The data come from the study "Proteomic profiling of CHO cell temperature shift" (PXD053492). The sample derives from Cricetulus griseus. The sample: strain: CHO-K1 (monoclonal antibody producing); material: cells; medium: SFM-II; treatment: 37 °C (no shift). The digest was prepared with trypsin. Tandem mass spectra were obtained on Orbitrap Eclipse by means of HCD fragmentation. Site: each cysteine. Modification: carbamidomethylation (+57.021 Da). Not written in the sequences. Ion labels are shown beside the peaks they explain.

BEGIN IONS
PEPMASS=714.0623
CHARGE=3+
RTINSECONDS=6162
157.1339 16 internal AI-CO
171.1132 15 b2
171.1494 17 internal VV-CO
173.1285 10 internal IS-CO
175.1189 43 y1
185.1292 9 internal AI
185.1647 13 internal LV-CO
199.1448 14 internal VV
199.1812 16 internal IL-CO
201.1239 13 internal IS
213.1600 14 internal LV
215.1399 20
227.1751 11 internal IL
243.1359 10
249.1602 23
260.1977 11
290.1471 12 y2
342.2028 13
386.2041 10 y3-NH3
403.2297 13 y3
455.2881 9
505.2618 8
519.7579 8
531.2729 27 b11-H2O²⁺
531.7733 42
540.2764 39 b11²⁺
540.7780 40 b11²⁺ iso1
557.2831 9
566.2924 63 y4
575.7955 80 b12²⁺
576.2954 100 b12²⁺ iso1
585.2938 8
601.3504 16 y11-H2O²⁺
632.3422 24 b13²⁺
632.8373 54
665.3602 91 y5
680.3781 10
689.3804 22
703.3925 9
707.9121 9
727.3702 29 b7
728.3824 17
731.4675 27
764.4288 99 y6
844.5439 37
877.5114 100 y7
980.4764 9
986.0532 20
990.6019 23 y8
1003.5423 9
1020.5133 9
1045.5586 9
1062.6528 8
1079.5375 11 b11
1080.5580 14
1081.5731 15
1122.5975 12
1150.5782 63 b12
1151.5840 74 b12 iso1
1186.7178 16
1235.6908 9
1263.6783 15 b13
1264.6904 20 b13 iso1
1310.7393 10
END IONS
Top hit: GISSRPEPPSAAILVVYLDR 99%
Mods: none
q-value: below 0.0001
Order taken from the database: G1-I2, S3-E7, P8-A11